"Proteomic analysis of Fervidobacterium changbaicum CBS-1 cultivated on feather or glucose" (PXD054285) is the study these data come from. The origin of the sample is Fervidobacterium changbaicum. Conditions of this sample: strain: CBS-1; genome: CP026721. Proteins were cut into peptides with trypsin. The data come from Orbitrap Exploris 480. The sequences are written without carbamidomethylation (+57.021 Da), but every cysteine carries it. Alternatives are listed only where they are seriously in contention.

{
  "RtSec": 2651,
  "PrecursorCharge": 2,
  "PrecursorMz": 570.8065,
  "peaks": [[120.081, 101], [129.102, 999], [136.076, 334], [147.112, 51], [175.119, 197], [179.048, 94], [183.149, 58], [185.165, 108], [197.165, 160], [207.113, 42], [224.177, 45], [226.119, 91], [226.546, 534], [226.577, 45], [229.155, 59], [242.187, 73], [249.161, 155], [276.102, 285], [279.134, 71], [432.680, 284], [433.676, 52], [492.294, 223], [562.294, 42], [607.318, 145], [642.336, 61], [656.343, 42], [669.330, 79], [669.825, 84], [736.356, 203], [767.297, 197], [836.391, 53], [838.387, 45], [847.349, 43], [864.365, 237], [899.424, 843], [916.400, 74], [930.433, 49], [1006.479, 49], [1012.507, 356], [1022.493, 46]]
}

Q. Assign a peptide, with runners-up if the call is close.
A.
- KIYEDGFLR - 99%

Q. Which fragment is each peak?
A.
120.081  imm(F)
136.076  imm(Y)
175.119  y1
224.177  b2-H2O
242.187  b2
492.294  y4
562.294  parent-NH3++
607.318  y5
736.356  y6
836.391  b7-NH3
899.424  y7
1012.507  y8

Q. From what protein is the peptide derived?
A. M42 family peptidase (CBS1_04255, A0ABX5QRF8), residues 79 to 87.

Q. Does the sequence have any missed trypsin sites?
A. 1; cleavage was missed after K1.